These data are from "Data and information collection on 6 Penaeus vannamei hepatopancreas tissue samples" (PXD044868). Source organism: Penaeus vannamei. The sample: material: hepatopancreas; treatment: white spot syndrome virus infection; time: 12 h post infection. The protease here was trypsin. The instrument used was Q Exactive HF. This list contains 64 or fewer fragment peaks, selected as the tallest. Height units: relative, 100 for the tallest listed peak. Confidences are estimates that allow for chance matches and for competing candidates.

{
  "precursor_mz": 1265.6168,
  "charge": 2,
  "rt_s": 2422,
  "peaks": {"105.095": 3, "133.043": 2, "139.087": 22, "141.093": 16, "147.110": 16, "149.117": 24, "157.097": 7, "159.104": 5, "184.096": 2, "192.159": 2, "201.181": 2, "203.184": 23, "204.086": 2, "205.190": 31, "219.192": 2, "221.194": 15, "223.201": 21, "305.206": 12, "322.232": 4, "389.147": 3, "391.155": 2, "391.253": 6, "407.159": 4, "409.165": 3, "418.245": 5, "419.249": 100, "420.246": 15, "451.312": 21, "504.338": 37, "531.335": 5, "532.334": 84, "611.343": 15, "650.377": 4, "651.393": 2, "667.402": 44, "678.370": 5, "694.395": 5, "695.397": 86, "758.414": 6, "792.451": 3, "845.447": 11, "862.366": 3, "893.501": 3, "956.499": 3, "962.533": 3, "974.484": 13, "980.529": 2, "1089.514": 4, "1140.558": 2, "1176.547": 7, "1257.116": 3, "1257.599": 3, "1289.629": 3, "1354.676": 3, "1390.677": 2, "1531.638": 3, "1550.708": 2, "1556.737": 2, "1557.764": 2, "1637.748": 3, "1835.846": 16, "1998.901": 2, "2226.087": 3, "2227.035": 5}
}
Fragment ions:
- 451.312: y1
- 611.343: y2
- 758.414: y3
- 845.447: y4
- 974.484: y5
- 1089.514: y6
- 1176.547: y7
- 1289.629: y8
- 1390.677: y9
- 1550.708: y10
- 1637.748: y11
- 1835.846: y13
- 1998.901: y14
- 419.249: b1
- 532.334: b2
- 695.397: b3
- 792.451: b4
- 893.501: b5
- 980.529: b6
- 1140.558: b7
- 1354.676: b9
- 1556.737: b11
- 678.370: b3-NH3
- 962.533: b6-H2O
- 391.253: a1
- 504.338: a2
- 667.402: a3
- 1257.116: precursor-NH3²⁺
- 133.043: immonium C(cam)
Top candidate: (+304.21)-NLYPTSC(+57.02)TLSDESFC(+57.02)K(+304.21) - very strong, 99%
Theoretical neutral mass: 2529.2341 Da
Mass error: -5.9 ppm
From protein: Uncharacterized protein (C7M84_008171, A0A3R7MZJ7)
Species: Penaeus vannamei
Observed mass: 2529.219 Da
Residues the ladder does not order: none